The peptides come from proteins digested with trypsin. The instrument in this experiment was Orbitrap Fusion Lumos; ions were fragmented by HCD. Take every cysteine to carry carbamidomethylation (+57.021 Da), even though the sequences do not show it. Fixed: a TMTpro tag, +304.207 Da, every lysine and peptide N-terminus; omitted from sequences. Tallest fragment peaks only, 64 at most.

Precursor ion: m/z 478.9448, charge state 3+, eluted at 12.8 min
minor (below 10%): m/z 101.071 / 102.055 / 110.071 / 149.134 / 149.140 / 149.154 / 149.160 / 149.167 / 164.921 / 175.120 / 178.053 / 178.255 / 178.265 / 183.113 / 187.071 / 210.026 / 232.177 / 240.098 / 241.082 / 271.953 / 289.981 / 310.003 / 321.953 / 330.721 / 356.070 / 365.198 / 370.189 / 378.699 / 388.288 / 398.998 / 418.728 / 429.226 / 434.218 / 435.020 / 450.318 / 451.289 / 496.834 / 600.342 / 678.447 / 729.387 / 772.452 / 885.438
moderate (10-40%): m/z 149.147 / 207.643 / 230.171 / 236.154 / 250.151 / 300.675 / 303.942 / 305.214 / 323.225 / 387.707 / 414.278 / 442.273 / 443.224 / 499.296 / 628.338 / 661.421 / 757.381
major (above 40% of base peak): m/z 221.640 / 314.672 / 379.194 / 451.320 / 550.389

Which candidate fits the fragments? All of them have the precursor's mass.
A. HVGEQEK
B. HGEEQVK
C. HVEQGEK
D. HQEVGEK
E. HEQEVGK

B fits best. Matched b and y fragment ions: 3 for A, 13 for B, 3 for C, 3 for D and 3 for E.

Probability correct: 0.99
Peak annotations: y1 at 451.320 | y2 at 550.389 | y3 at 678.447 | b1 at 442.273 | b1++ at 221.640 | b2 at 499.296 | b2++ at 250.151 | b3 at 628.338 | b3++ at 314.672 | b4 at 757.381 | b4++ at 379.194 | b5 at 885.438 | b5++ at 443.224 | y3-NH3 at 661.421 | b4-H2O++ at 370.189 | b5-H2O++ at 434.218 | a1 at 414.278 | a3 at 600.342 | a4 at 729.387 | int. GE at 187.071 | Imm-Q at 101.071 | Imm-E at 102.055 | Imm-H at 110.071 | whole tag at 305.214